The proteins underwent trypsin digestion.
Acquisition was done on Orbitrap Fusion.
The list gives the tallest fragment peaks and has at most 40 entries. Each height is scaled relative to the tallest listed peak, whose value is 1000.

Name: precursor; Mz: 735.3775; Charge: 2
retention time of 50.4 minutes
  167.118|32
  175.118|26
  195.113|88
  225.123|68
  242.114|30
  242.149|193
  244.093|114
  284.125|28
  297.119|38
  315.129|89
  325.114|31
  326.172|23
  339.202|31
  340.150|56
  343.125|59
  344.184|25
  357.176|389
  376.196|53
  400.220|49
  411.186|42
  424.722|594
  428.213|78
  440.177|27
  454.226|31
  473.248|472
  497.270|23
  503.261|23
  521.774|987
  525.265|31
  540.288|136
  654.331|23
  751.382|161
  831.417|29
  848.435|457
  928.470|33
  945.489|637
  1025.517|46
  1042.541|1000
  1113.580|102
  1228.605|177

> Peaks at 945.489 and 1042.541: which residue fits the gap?
With a residue mass of 97.053, proline (P) matches the gap of 97.052.

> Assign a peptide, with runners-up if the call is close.
* LQDAPPPPNPGGGPR, probability 0.99

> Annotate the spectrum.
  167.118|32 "internal-PP-CO"
  175.118|26 "y1"
  195.113|88 "internal-PP"
  225.123|68 "b2-NH3"
  242.114|30 "none"
  242.149|193 "b2"
  244.093|114 "internal-QD"
  284.125|28 "internal-DAP"
  297.119|38 "none"
  315.129|89 "internal-QDA"
  325.114|31 "none"
  326.172|23 "none"
  339.202|31 "none"
  340.150|56 "b3-NH3"
  343.125|59 "none"
  344.184|25 "none"
  357.176|389 "b3"
  376.196|53 "y8++"
  400.220|49 "a4"
  411.186|42 "b4-NH3"
  424.722|594 "y9++"
  428.213|78 "b4"
  440.177|27 "none"
  454.226|31 "none"
  473.248|472 "y10++"
  497.270|23 "a5"
  503.261|23 "internal-PPPPN"
  521.774|987 "y11++"
  525.265|31 "b5"
  540.288|136 "y6"
  654.331|23 "y7"
  751.382|161 "y8"
  831.417|29 "y9-NH3"
  848.435|457 "y9"
  928.470|33 "y10-NH3"
  945.489|637 "y10"
  1025.517|46 "y11-NH3"
  1042.541|1000 "y11"
  1113.580|102 "y12"
  1228.605|177 "y13"

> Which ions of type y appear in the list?
y1, y6, y7, y8, y9, y10, y11, y12 and y13.

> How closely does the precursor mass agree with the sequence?
Theoretical m/z = 735.3784, thus error = -1.2 ppm.

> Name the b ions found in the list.
b2, b3, b4 and b5.

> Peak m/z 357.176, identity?
Peak at m/z 357.176, assigned b3: the first 3 residues (LQD), charge 1+.